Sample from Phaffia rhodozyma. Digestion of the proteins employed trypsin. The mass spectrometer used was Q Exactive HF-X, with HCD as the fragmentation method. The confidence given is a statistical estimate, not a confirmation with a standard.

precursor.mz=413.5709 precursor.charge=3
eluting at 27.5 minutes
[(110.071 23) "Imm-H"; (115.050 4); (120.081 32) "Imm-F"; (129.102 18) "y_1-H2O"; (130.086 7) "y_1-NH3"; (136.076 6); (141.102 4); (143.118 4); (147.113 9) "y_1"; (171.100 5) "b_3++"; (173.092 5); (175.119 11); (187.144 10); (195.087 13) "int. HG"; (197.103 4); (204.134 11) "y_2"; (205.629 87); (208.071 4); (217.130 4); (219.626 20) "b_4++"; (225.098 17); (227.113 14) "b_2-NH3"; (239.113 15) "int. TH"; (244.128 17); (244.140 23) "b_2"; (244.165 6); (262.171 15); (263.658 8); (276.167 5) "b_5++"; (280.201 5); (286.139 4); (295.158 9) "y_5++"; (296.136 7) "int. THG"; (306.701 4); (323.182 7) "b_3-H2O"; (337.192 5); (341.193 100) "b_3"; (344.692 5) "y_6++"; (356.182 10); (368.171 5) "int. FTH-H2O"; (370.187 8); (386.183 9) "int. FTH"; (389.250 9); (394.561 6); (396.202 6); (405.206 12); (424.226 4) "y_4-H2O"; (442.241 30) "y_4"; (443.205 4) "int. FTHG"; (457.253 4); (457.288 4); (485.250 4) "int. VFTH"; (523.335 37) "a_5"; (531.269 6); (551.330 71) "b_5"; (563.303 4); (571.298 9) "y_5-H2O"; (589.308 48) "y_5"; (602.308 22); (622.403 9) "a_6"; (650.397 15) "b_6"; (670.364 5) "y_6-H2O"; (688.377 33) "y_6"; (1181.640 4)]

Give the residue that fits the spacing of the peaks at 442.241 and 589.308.
The residue matching the gap of 147.067 is phenylalanine (F), residue mass 147.068.

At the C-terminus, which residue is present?
It is lysine (K).

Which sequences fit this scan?
* SRPPIVFTHGK (confidence 0.99)

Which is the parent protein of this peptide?
Acetylornithine aminotransferase (A0A0F7STN9), residues 66 to 76.